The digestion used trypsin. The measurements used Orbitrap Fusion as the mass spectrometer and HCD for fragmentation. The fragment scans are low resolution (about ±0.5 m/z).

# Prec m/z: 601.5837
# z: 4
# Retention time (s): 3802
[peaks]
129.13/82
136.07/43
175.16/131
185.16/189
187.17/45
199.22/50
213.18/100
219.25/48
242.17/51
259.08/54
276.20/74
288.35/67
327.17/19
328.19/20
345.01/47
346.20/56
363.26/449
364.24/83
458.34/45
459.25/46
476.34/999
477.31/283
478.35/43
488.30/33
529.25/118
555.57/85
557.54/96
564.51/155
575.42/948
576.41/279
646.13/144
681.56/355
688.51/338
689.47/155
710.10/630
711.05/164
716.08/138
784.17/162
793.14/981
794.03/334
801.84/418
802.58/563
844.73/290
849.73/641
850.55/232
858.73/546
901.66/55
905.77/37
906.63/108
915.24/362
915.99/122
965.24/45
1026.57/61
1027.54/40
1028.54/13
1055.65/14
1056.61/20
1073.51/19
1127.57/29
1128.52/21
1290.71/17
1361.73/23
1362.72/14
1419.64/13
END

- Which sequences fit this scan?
  QRYGASLLHTYAGPSLLVLSTR
Match probability: 99%

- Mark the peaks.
  136.07 Y immonium
175.16 y1+
276.20 y2+
288.35 y5++
345.01 y6++
346.20 y3-NH3+
363.26 y3+
364.24 y3+ 13C
458.34 y4-H2O+
459.25 y4-NH3+
476.34 y4+
477.31 y4+ 13C
488.30 b4-NH3+
555.57 b10-H2O++
557.54 y11++
564.51 b10++
575.42 y5+
646.13 b11++
681.56 b12++
688.51 y6+
710.10 b13++
793.14 b15-H2O++
801.84 b15++
849.73 b16-H2O++
858.73 b16++
905.77 y17-H2O++
915.24 b17++
1026.57 b9+
1027.54 b9+ 13C
1127.57 b10+
1128.52 b10+ 13C
1290.71 b11+
1361.73 b12+
1362.72 b12+ 13C

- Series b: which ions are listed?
  b9, b10, b11, b12, b13, b15, b16 and b17.